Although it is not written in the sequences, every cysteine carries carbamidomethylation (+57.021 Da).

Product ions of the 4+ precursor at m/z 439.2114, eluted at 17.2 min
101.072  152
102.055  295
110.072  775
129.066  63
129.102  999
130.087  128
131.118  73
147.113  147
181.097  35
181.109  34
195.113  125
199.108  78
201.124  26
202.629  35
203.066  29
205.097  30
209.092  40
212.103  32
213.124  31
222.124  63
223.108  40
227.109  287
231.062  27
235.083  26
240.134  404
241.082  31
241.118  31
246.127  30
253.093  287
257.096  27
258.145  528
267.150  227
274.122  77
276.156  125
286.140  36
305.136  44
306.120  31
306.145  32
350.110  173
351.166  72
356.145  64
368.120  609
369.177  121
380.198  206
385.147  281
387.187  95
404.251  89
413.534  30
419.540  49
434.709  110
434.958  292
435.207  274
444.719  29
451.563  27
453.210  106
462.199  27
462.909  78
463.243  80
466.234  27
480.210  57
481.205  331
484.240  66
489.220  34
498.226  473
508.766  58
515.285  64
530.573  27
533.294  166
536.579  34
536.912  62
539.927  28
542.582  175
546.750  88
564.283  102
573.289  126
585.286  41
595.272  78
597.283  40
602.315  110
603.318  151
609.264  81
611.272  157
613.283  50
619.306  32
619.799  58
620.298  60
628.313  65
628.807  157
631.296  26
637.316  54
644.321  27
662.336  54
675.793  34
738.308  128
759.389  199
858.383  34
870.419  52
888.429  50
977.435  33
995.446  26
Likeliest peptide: HDDIQEKEPEEKEK
Confidence: 99%
Formula: C73H116N20O30
Explained intensity: 74%
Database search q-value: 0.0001
Neutral mass: 1752.816 Da
Labelled peaks: 101.072 -> imm. Q, 102.055 -> imm. E, 110.072 -> imm. H, 129.102 -> y1-H2O+, 130.087 -> y1-NH3+, 147.113 -> y1+, 202.629 -> y3++, 203.066 -> int. DD-CO, 231.062 -> int. DD, 235.083 -> b2-H2O+, 253.093 -> b2+, 258.145 -> y2-H2O+, 267.150 -> y4++, 276.156 -> y2+, 305.136 -> b5++, 350.110 -> b3-H2O+, 356.145 -> int. EPE, 368.120 -> b3+, 369.177 -> int. EKE-H2O, 380.198 -> y6++, 387.187 -> int. EKE, 404.251 -> y3+, 434.709 -> p-H2O++++, 434.958 -> p-NH3++++, 435.207 -> p-NH3++++ isotope, 444.719 -> y7++, 453.210 -> a4+, 462.909 -> y11+++, 463.243 -> y11+++ isotope, 481.205 -> b4+, 484.240 -> int. EKEP, 489.220 -> b8-H2O++, 498.226 -> b8++, 508.766 -> y8++, 515.285 -> y4-H2O+, 533.294 -> y4+, 536.579 -> b13+++, 536.912 -> b13+++ isotope, 546.750 -> b9++, 564.283 -> y9-H2O++, 573.289 -> y9++, 609.264 -> b5+, 611.272 -> b10++, 613.283 -> int. PEEKE, 628.313 -> y10-H2O++, 628.807 -> y10-NH3++, 637.316 -> y10++, 644.321 -> y5-H2O+, 662.336 -> y5+, 675.793 -> b11++, 738.308 -> b6+, 759.389 -> y6+, 870.419 -> y7-H2O+, 888.429 -> y7+, 977.435 -> b8-H2O+, 995.446 -> b8+

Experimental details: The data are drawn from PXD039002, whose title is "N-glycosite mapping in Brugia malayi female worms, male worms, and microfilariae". The analysed material came from Brugia malayi. Conditions of this sample: material: whole worms; time: adult male; treatment: PNGase F deglycosylation in 18O water; extract: total tryptic peptides (no enrichment). Digestion enzyme: trypsin. Analysis was carried out on Q Exactive.